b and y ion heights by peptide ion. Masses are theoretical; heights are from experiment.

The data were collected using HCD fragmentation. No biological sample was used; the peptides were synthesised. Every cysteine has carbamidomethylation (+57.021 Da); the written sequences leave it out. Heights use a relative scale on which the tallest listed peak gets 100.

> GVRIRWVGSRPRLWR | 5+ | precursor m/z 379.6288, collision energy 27
1. 157.097 3 b2
2. 175.119 29 y1
3. 291.695 10 b5++
4. 313.198 3 b3
5. 315.695 5 y4++
6. 343.202 6 y8+++
7. 361.198 11 y2
8. 364.222 43 y5++
9. 376.225 100 y9+++
10. 384.735 4 b6++
11. 389.900 12 b10+++
12. 434.269 7 b7++
13. 438.251 25 y10+++
14. 462.780 11 b8++
15. 474.282 5 y3
16. 474.285 5 b12+++
17. 506.296 13 b9++
18. 514.299 8 y8++
19. 563.833 4 y9++
20. 630.383 4 y4

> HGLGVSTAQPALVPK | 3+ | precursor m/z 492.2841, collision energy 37
1. 147.113 15 y1
2. 195.088 25 b2
3. 232.634 3 b5++
4. 244.166 100 y2
5. 276.150 1 b6++
6. 308.172 13 b3
7. 312.708 12 y6++
8. 343.234 14 y3
9. 362.193 1 b8++
10. 365.193 52 b4
11. 456.318 4 y4
12. 464.262 57 b5
13. 527.355 10 y5
14. 551.294 15 b6
15. 624.408 48 y6
16. 652.341 22 b7
17. 723.378 10 b8
18. 752.466 2 y7
19. 823.504 1 y8
20. 851.437 8 b9
21. 1019.527 1 b11

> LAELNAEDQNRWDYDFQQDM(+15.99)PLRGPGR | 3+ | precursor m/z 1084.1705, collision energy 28
1. 175.119 8 y1
2. 185.128 10 b2
3. 314.171 17 b3
4. 376.730 9 y7++
5. 386.215 13 y4
6. 427.255 4 b4
7. 450.248 100 y8++
8. 612.335 4 b6
9. 709.354 79 y12++
10. 778.360 6 b13++
11. 848.399 65 y14++
12. 856.405 6 b8
13. 905.912 6 y15++
14. 1198.053 13 y19++
15. 1255.567 4 y20++
16. 1555.714 19 b13
17. 1833.804 17 b15

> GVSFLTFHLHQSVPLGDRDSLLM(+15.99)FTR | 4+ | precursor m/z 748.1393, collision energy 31
1. 157.097 58 b2
2. 175.119 13 y1
3. 244.129 33 b3
4. 391.198 6 b4
5. 504.282 6 b5
6. 512.933 10 y13+++
7. 570.303 6 b10++
8. 577.803 14 y9++
9. 634.333 4 b11++
10. 663.339 10 y17+++
11. 663.827 7 y11++
12. 677.849 13 b12++
13. 683.354 7 y5
14. 701.034 6 y18+++
15. 720.369 16 y12++
16. 727.383 5 b13++
17. 746.720 23 y19+++
18. 768.896 100 y13++
19. 795.743 24 y20+++
20. 818.430 11 y14++
21. 829.425 69 y21+++
22. 861.946 24 y15++
23. 867.120 54 y22+++
24. 883.471 6 y7
25. 889.457 6 b8
26. 916.143 33 y23+++
27. 918.476 7 b17++
28. 925.975 21 y16++
29. 939.146 6 b25+++
30. 945.153 97 y24+++
31. 994.505 34 y17++
32. 1051.047 15 y18++
33. 1119.576 7 y19++

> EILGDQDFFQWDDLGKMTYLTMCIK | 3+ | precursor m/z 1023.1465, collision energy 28
1. 243.134 100 b2
2. 260.197 25 y2
3. 420.228 34 y3
4. 652.316 54 y5
5. 673.337 37 y11++
6. 844.906 26 y14++
7. 928.463 26 y7
8. 937.946 43 y15++
9. 1001.975 42 y16++
10. 1029.511 74 y8
11. 1075.510 71 y17++
12. 1149.044 27 y18++
13. 1160.551 61 y9
14. 1206.557 46 y19++
15. 1270.587 38 y20++
16. 1345.668 29 y11
17. 1356.611 98 y22++
18. 1413.153 68 y23++